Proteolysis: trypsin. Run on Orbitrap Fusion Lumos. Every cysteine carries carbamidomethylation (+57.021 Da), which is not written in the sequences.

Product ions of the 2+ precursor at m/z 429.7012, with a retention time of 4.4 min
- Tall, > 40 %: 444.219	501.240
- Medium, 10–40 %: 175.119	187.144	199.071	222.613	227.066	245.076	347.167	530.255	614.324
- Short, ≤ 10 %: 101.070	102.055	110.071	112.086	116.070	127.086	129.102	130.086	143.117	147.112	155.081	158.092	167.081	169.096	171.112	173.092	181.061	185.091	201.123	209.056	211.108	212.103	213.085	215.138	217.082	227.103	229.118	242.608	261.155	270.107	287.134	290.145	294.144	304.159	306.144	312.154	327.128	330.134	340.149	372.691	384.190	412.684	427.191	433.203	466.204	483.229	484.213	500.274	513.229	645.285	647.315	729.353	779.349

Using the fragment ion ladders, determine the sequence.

The precursor at m/z 429.7012 with charge 2+ has a neutral mass of 857.388 Da.

y ions: C-terminus first, starting mass water plus a proton (19.018):
y1 175.119: +156.101 = R
y2 290.145: +115.026 = D
y3 347.167: +57.022 = G
y4 444.219: +97.052 = P
y5 501.240: +57.021 = G
y6 614.324: +113.084 = L/I
y7 729.353: +115.029 = D
Going from the last y ion to the whole peptide (MH+): 129.04 = E

Spectrum assigned to EDLGPGDR (calc. 857.388 Da). Telling L from I takes more than these masses.

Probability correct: 0.99
Identified fragments: 102.055 (a1), 112.086 (immonium R-NH3), 127.086 (int GP-CO), 143.117 (int LG-CO), 155.081 (int GP), 158.092 (y1-NH3), 171.112 (int LG), 175.119 (y1), 201.123 (int DL-CO), 212.103 (int GPG), 217.082 (a2), 222.613 (y4^2), 227.066 (b2-H2O), 229.118 (int DL), 242.608 (y5-NH3^2), 245.076 (b2), 270.107 (int PGD), 290.145 (y2), 327.128 (int GPGD), 340.149 (b3-H2O), 347.167 (y3), 427.191 (y4-NH3), 444.219 (y4), 483.229 (y5-H2O), 484.213 (y5-NH3), 501.240 (y5), 614.324 (y6), 729.353 (y7)